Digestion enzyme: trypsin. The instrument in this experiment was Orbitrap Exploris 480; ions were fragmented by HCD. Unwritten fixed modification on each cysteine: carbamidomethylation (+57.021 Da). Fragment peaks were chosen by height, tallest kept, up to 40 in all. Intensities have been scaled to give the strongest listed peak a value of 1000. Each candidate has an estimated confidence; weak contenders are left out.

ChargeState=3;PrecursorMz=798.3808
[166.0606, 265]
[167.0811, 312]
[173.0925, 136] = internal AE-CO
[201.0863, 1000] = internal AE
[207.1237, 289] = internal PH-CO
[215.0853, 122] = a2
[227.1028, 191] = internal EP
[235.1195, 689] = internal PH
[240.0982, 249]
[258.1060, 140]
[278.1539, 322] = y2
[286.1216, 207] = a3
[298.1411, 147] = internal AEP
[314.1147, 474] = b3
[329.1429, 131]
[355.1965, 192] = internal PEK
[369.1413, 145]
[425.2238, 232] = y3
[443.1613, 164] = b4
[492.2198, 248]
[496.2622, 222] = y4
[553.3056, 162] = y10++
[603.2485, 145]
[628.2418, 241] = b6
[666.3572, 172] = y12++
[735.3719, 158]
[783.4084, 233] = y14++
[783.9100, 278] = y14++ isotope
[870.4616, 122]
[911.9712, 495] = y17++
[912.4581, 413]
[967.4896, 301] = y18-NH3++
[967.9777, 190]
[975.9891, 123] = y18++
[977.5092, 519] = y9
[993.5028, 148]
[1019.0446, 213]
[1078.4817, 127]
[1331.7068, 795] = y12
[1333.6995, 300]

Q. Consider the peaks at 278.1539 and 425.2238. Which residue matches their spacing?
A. The interval measures 147.0699 and matches phenylalanine (F), residue mass 147.0684.

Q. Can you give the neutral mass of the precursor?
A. Evaluating 3 × (m/z − 1.00728) gives 2392.121 Da.

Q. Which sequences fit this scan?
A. (-17.03)-QMAEQGAEPHPEKPAELAAFMK (very high)

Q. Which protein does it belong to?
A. Extra-cytoplasmic Solute Receptor (bug, Q1LH33), residues 295 to 316.

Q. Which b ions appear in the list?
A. b3, b4 and b6.

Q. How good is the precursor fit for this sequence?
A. The theoretical m/z is 798.3803, which gives an error of +0.6 ppm.